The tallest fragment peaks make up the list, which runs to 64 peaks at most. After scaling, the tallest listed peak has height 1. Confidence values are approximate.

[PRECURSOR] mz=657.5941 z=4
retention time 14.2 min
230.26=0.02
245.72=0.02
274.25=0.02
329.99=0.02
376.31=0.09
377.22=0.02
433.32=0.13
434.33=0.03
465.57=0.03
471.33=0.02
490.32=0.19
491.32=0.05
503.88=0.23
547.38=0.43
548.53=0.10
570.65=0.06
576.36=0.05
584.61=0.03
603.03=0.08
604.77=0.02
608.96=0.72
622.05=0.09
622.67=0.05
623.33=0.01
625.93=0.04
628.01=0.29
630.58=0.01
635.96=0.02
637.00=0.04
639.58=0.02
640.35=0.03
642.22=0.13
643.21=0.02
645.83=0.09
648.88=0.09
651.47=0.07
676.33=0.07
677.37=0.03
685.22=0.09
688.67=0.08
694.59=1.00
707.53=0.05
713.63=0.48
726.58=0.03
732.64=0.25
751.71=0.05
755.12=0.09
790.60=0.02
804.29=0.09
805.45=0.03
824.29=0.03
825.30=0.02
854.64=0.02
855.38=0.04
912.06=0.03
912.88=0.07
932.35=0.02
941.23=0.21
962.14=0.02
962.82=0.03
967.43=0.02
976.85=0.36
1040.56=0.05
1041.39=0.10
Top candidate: [+229.1629]-RLQQQQRPEDAEDGAEGGGK[+229.1629] 0.99
Modifications: a TMT 6/10/11-plex tag on the N-terminus and a TMT 6/10/11-plex tag on K20
Precursor mass error: +0.3 ppm
Explained intensity: 73%
Bonds covered: 7 of 19
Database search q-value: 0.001
Source protein: RNA cytosine C(5)-methyltransferase NSUN2 (NSUN2, Q08J23)
Protein positions: 9-28
Residues whose order the peaks leave open: R1-D10, A11-G14
Annotation: [(376.31, "y1"), (433.32, "y2"), (490.32, "y3"), (245.72, "y3^2"), (547.38, "y4"), (676.33, "y5"), (755.12, "b10^2"), (503.88, "b10^3"), (941.23, "b14^2"), (628.01, "b14^3"), (976.85, "b15^2"), (1041.39, "b16^2"), (694.59, "b16^3"), (713.63, "b17^3"), (732.64, "b18^3"), (471.33, "a2"), (608.96, "b13^3 or y11-H2O^2"), (377.22, "y1 13C"), (434.33, "y2 13C"), (491.32, "y3 13C"), (548.53, "y4 13C"), (677.37, "y5 13C")]

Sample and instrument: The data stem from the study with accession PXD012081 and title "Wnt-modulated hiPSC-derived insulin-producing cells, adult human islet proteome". Derived from Homo sapiens. Sample conditions: run type: fraction series; material: hiPSC-derived pancreatic endocrine cells and adult pancreatic islets (mixed in TMT pool); extract: basic pH reversed-phase peptide fraction. Peptides were generated by digestion with trypsin. The mass spectrometer used was Orbitrap Fusion, with CID as the fragmentation method. The fragment scans are low resolution (about ±0.5 m/z).